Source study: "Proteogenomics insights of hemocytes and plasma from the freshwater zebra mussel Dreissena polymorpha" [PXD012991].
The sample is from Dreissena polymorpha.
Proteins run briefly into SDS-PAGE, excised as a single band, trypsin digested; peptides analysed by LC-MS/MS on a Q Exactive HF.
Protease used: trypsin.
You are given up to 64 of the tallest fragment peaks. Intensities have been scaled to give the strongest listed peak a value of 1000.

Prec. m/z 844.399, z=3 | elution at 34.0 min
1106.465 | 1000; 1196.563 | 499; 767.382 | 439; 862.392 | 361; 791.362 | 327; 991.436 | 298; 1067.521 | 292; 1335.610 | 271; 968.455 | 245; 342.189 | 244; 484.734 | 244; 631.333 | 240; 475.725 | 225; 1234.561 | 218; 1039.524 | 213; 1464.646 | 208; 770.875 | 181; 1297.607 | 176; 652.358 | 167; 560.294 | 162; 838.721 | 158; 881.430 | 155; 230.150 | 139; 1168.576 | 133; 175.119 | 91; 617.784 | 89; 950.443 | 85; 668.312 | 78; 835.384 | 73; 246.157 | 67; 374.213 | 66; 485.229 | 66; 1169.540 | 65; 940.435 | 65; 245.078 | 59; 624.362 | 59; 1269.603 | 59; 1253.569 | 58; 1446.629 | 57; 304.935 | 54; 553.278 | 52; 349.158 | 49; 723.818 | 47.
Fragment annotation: 175.12 = y1 +R | 246.16 = y2 +A | 374.21 = y3 +Q | 560.29 = y4 +W | 631.33 = y5 +A | 791.36 = y6 +C[+57.0215] | 862.39 = y7 +A | 991.44 = y8 +E | 1106.47 = y9 +D | 1234.56 = y10 +K | 617.78 = y10^2 | 1335.61 = y11 +T | 668.31 = y11^2 | 1464.65 = y12 +E | 342.19 = b3 +RAN | 553.28 = b5 +PN | 652.36 = b6 +V | 767.38 = b7 +D | 881.43 = b8 +N | 968.46 = b9 +S | 484.73 = b9^2 | 1067.52 = b10 +V | 1196.56 = b11 +E | 1297.61 = b12 +T | 770.88 = b14^2 +KD | 835.38 = b15^2 +E | 1446.63 = y12-18 | 723.82 = y12-18^2 | 950.44 = b9-18 | 475.73 = b9-18^2 | 624.36 = a6 | 1039.52 = a10 | 1168.58 = a11 | 838.72 = parent-17^3 | 230.15 = internal TK | 245.08 = internal DE
Best match: RANPNVDNSVETKDEAC[+57.0215]AWQAR, confident
PTMs: carbamidomethylation on C17
Elemental formula: C103H163N35O38S
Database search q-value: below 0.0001
Protein: Staphylococcal nuclease domain-containing protein 1 (DPMN_051193, A0A9D4CJC2)
Residues: 50-71
Organism: Dreissena polymorpha
Residues the ladder does not order: R1-N3, P4-N5